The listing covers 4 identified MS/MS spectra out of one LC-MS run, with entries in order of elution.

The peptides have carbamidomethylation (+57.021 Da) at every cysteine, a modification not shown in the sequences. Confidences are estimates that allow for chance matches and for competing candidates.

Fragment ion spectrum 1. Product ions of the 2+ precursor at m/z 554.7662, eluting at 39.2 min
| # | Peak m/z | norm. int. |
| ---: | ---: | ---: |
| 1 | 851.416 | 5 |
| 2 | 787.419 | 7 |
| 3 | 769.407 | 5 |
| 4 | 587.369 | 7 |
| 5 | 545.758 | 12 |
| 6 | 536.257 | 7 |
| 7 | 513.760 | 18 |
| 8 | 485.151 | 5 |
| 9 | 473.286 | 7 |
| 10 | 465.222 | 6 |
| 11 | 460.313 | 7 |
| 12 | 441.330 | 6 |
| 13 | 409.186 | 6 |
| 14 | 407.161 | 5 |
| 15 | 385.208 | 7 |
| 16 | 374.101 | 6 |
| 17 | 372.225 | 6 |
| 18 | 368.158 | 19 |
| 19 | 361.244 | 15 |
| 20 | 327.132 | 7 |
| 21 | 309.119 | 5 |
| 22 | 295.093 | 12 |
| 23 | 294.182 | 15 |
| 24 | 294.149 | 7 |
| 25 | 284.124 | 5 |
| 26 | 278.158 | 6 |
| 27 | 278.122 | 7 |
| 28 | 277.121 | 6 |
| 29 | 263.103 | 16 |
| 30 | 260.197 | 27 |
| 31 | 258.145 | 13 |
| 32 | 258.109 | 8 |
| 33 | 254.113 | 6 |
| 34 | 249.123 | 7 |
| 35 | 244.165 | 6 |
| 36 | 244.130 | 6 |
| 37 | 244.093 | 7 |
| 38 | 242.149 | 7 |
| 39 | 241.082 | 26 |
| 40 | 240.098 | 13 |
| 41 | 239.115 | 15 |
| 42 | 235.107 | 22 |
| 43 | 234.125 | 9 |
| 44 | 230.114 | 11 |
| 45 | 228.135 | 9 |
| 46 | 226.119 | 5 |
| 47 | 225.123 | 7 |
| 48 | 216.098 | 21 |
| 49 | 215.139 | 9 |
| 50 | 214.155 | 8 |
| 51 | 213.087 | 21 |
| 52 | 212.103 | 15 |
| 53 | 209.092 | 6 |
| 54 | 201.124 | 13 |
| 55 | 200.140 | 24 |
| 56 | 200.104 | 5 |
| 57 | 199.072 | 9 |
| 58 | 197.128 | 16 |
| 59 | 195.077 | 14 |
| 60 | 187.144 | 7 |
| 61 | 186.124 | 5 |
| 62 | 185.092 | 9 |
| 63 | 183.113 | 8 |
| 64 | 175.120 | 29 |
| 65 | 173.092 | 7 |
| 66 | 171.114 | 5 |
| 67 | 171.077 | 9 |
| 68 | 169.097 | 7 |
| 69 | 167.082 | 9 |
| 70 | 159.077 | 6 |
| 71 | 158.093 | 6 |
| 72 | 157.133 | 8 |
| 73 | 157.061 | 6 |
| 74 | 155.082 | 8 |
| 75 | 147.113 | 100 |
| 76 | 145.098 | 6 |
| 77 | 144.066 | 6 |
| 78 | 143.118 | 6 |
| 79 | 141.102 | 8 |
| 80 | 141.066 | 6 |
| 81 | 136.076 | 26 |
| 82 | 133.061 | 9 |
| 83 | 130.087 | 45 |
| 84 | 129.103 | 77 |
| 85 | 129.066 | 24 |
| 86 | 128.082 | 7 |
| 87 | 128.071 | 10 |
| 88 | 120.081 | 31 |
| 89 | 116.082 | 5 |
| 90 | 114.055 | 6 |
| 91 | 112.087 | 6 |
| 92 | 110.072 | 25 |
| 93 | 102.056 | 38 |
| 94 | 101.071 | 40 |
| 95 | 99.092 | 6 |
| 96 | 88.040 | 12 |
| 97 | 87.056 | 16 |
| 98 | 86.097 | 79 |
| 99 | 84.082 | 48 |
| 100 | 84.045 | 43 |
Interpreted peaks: y1 147.113 | y2 260.197 | y3 361.244 | y4 460.313 | y7 851.416 | b2 258.109 | y1-H2O 129.103 | y1-NH3 130.087 | y7-CH4SO 787.419 | b2-H2O 240.098 | b2-NH3 241.082 | b4-NH3 485.151 | a1 101.071 | a2 230.114 | parent-H2O++ 545.758 | E-H2O immonium 84.045 | K-NH3 immonium 84.082 | L/I immonium 86.097 | D immonium 88.040 | E immonium 102.056
Hits:
1. QEEDM[Oxidation]VTLK (0.99)
Precursor error: +5.5 ppm
Protein: Protein phosphatase ppm-1.A (ppm-1.A, Q19775)

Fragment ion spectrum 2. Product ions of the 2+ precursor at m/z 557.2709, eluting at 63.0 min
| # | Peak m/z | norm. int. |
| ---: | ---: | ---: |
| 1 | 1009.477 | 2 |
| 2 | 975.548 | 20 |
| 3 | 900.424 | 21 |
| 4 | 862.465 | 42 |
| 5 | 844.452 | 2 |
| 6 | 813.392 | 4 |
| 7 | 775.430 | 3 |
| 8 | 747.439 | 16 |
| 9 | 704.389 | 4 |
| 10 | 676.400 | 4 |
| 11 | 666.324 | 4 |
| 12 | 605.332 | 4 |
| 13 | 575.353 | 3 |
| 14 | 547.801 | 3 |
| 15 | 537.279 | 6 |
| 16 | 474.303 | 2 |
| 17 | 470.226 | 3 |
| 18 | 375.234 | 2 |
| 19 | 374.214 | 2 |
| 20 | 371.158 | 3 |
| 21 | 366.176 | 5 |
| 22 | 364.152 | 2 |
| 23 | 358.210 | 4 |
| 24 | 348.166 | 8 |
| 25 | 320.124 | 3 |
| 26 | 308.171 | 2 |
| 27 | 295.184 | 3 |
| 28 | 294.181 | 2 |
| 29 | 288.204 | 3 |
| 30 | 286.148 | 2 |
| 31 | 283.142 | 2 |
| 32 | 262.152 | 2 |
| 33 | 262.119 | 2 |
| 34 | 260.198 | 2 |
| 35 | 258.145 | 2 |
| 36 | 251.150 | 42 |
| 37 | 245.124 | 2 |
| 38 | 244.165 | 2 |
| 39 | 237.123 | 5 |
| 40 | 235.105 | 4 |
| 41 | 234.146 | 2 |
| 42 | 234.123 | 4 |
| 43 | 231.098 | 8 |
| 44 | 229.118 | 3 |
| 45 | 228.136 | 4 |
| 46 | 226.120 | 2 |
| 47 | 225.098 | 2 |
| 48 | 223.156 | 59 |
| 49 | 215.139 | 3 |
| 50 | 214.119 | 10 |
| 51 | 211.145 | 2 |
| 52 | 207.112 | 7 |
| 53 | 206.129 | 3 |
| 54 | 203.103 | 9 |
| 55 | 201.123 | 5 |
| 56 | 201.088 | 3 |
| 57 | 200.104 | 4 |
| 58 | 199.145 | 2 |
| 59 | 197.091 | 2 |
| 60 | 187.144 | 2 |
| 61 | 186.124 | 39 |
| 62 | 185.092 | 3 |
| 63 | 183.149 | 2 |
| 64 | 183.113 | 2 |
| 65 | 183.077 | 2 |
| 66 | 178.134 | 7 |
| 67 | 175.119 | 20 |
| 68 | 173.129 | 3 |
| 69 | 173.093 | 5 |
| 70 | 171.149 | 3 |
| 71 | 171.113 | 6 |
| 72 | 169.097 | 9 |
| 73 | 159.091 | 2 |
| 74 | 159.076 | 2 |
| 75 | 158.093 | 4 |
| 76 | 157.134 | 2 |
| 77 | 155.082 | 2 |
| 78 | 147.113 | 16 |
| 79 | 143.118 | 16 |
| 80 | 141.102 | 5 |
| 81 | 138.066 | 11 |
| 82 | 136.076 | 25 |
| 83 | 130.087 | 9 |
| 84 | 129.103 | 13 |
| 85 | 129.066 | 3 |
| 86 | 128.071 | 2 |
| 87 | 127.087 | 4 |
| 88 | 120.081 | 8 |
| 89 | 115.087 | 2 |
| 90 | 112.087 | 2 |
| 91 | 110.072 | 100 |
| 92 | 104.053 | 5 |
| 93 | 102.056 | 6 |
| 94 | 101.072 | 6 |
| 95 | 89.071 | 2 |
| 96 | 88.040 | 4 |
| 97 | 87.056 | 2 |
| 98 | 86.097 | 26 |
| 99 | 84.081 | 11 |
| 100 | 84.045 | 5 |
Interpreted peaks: y1 175.119 | y3 374.214 | y4 537.279 | y5 666.324 | y6 813.392 | y7 900.424 | b2 214.119 | y1-NH3 158.093 | y2-NH3 286.148 | b2-NH3 197.091 | b3-H2O 283.142 | a1 87.056 | a2 186.124 | E-H2O immonium 84.045 | Q immonium 101.072 | E immonium 102.056 | R-NH3 immonium 112.087 | F immonium 120.081 | Y immonium 136.076
Hits:
1. NVSFEYAQR (0.99)
Precursor error: +2.0 ppm
Protein: p-GlycoProtein related (pgp-5, Q17645)

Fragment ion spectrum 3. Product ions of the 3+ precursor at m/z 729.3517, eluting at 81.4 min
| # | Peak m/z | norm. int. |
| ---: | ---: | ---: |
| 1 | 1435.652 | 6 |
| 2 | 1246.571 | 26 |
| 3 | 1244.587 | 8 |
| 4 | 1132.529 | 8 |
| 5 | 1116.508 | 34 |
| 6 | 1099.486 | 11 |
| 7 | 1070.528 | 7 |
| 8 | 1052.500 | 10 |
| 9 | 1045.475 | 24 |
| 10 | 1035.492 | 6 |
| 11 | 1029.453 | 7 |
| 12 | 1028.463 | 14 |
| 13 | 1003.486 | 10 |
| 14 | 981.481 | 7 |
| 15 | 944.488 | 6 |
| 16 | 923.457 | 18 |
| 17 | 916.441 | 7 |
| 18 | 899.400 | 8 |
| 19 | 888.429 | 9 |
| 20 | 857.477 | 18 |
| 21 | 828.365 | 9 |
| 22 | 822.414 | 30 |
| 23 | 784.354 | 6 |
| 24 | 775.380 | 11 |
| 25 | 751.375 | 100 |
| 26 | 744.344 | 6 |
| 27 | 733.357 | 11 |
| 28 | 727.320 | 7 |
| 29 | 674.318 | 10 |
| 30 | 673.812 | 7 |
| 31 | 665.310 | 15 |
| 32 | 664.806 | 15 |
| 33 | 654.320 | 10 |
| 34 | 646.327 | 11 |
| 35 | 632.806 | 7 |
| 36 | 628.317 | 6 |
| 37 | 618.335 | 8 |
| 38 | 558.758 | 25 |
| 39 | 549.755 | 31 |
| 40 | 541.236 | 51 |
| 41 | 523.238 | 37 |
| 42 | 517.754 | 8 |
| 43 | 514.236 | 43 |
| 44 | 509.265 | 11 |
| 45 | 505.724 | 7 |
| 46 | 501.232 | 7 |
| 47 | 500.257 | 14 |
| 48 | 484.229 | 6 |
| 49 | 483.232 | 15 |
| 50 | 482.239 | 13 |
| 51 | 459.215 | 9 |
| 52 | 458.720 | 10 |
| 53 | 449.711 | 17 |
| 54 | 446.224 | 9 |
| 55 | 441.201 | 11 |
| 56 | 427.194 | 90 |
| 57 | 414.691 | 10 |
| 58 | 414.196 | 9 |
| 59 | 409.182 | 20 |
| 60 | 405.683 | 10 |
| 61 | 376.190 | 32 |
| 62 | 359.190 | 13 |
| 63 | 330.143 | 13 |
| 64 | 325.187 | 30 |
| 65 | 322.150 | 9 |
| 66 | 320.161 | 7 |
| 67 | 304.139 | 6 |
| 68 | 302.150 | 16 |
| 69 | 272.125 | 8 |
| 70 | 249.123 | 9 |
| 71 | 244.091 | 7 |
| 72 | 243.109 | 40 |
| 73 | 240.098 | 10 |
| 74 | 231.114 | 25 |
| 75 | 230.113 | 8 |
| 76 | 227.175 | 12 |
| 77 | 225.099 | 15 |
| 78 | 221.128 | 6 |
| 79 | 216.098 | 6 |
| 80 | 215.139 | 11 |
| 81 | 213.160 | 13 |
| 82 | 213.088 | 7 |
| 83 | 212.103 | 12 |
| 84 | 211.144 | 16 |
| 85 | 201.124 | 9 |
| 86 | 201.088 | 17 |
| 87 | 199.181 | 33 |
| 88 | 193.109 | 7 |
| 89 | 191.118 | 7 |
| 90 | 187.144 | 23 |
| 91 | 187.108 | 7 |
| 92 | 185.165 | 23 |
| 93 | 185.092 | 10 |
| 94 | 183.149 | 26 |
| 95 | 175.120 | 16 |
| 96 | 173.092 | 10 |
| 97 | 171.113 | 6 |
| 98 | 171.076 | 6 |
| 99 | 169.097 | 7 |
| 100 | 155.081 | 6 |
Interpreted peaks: y2 243.109 | y3 330.143 | y4 427.194 | y5 541.236 | y6 654.320 | y7 751.375 | y7++ 376.190 | y8 822.414 | y9 923.457 | y10 1070.528 | b2 230.113 | b4 500.257 | b6 744.344 | b8++ 458.720 | b9 1045.475 | b9++ 523.238 | b10 1116.508 | b10++ 558.758 | b13 1435.652 | y2-H2O 225.099 | y4-H2O 409.182 | y7-H2O 733.357 | b2-H2O 212.103 | b2-NH3 213.088 | b4-NH3 483.232 | b6-NH3 727.320 | b7-NH3 828.365 | b7-H2O++ 414.196 | b7-NH3++ 414.691 | b8-NH3 899.400 | b8-H2O++ 449.711 | b9-CH4SO 981.481 | b9-H2O++ 514.236 | b10-NH3 1099.486 | b10-H2O++ 549.755 | b12-H2O++ 673.812 | internal TA-H2O 155.081 | internal AP 169.097 | internal TA 173.092 | internal PI-CO 183.149 | internal PS 185.092 | internal AE 201.088 | internal PI 211.144 | internal TN 216.098 | internal FT-CO 221.128 | internal FT-H2O 231.114 | internal FT 249.123 | internal AEA 272.125 | internal AFT-H2O 302.150 | internal PSH-H2O 304.139 | internal AFT 320.161 | internal PSH 322.150 | internal PIN 325.187 | internal PINPSH 646.327 | b12-H2O++ 13C 674.318
Hits:
1. QTNRPM[Oxidation]TAEAFTAPINPSHS (0.99)
Precursor error: +5.1 ppm
Protein: Cysteine-rich protein 1 (mlp-1, H2KZV8)

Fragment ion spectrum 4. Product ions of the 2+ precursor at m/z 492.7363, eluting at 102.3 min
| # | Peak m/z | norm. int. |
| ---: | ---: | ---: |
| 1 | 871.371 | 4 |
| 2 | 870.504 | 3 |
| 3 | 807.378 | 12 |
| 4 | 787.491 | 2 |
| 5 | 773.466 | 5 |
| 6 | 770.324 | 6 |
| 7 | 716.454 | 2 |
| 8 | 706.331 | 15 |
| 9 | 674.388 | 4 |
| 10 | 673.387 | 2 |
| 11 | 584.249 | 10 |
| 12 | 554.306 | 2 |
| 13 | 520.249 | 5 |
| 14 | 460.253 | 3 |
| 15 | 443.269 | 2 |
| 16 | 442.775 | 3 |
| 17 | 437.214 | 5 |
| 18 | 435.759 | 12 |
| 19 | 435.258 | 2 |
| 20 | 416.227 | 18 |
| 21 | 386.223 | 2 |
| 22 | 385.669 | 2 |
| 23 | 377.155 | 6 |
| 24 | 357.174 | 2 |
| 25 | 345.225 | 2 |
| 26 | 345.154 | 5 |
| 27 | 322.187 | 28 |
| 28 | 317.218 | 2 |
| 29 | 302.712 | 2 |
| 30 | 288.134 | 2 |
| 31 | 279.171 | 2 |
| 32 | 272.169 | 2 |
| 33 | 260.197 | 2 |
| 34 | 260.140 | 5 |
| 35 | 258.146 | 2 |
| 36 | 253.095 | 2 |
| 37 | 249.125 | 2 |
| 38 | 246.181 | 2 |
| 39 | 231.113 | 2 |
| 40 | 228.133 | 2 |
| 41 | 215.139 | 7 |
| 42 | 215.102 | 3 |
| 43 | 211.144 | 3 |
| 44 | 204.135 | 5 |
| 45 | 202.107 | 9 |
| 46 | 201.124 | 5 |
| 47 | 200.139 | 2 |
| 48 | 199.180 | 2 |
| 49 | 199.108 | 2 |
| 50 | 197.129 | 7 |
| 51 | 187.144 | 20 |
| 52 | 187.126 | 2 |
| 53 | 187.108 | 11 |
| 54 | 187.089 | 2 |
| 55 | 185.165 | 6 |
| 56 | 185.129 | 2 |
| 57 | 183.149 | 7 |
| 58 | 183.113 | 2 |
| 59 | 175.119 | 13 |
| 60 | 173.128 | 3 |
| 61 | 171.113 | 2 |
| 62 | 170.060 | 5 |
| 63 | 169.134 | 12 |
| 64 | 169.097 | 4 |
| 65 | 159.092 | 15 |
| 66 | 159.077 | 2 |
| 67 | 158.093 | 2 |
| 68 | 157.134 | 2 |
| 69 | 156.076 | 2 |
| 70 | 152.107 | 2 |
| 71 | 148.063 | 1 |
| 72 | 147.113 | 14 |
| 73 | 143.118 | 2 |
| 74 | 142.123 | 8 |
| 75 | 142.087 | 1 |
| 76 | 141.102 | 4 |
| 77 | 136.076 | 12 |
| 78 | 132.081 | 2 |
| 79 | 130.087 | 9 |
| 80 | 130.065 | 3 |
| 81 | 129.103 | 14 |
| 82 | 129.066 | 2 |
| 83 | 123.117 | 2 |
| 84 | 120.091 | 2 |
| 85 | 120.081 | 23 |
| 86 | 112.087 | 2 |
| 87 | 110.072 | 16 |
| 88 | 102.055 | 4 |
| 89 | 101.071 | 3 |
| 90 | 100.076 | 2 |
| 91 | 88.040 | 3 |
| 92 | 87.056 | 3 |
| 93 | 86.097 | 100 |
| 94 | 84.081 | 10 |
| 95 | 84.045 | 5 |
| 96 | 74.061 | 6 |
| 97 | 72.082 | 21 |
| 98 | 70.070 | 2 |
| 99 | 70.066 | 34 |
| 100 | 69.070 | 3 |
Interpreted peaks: y1 175.119 | y2 322.187 | y3 437.214 | y4 584.249 | y5 770.324 | y5++ 385.669 | y6 871.371 | b2 215.139 | y1-NH3 158.093 | y4-CH4SO 520.249 | y5-CH4SO 706.331 | y5-NH3++ 377.155 | y6-CH4SO 807.378 | b2-H2O 197.129 | a2 187.144 | T immonium 74.061 | L/I immonium 86.097 | D immonium 88.040 | R-NH3 immonium 112.087 | F immonium 120.081 | W immonium 159.092
Hits:
1. ITWM[Oxidation]DFR (0.99)
Precursor error: +4.6 ppm
Protein: RRM domain-containing protein (sup-46, Q9XVS2)

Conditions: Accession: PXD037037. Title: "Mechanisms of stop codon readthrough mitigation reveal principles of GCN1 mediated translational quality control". The study covers Caenorhabditis elegans and Homo sapiens. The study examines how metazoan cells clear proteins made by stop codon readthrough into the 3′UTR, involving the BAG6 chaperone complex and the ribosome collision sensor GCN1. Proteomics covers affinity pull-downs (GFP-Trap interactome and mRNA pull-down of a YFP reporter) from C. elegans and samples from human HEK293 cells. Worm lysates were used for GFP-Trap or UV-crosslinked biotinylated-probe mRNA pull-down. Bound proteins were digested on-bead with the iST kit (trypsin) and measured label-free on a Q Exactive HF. The proteins had been digested by trypsin. The instrument in this experiment was Q Exactive HF; ions were fragmented by HCD.